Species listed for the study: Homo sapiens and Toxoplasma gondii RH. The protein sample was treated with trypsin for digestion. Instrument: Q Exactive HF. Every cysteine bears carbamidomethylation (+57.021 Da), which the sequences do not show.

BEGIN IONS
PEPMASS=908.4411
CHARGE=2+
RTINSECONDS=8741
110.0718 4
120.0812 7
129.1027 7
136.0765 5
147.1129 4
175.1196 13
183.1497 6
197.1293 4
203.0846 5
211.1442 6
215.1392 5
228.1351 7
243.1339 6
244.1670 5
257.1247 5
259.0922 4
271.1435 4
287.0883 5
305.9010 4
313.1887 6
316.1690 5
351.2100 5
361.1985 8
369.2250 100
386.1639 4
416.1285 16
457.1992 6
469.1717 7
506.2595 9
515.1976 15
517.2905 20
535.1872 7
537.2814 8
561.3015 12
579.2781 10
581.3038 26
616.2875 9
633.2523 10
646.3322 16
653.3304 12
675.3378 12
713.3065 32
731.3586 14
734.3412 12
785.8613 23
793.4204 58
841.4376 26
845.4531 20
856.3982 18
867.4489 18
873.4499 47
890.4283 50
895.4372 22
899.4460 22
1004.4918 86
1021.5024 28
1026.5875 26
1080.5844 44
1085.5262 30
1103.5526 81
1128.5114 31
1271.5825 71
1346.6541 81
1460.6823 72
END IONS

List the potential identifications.
  VQQNGGEVMNIEGVWR, 0.90

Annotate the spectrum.
1004.4918 y8+; 1103.5526 y9+; 1346.6541 y12+; 1460.6823 y13+; 873.4499 y7+; 785.8613 y14-H2O++; 899.4460 p-H2O++; 517.2905 y4+; 646.3322 y5+; 175.1196 y1+; 361.1985 y2+; 228.1351 b2+

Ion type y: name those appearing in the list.
y1, y2, y4, y5, y7, y8, y9, y12 and y13.

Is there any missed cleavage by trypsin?
None.

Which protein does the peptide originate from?
Protein phosphatase 2C domain-containing protein (BN1205_039880, B6KP57, Toxoplasma gondii), residues 394 to 409.